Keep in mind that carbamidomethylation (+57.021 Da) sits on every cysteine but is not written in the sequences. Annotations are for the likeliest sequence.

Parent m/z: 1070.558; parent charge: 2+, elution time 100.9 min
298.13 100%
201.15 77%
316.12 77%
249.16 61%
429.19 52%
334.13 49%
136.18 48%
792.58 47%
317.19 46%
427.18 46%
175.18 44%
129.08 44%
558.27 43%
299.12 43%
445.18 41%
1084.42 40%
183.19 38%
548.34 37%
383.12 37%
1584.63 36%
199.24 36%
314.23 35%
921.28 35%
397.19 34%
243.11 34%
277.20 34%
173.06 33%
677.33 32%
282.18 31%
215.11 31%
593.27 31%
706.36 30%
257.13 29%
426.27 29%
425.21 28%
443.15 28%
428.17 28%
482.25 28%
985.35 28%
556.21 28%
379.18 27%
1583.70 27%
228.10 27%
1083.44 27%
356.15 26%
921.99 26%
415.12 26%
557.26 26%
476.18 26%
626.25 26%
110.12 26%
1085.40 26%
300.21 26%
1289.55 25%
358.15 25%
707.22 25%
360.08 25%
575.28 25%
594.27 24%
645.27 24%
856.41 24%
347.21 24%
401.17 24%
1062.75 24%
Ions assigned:
175.18 y(1) +R
425.21 y(3) +LH
1083.44 y(9)
856.41 y(15)^2+
316.12 b(3) +DSL
429.19 b(4) +L
558.27 b(5) +E
706.36 y(6)-H2O
298.13 b(3)-H2O
401.17 a(4)
110.12 immonium H
Suggested sequence: DSLLEPTTTVVEMVAELHR, probability 0.80; or KGLLNIQSWSPRDFAHDR, probability 0.05; or other, probability 0.15
More than one peptide fits the precursor and some of the fragments.

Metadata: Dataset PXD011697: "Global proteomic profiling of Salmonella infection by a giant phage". Organism(s): Salmonella phage SPN3US. Sample conditions: material: cells; medium: M9CA medium with glucose. The protein sample was treated with trypsin for digestion. Recorded on Orbitrap Fusion Lumos. Fragment m/z values are accurate only to about 0.5.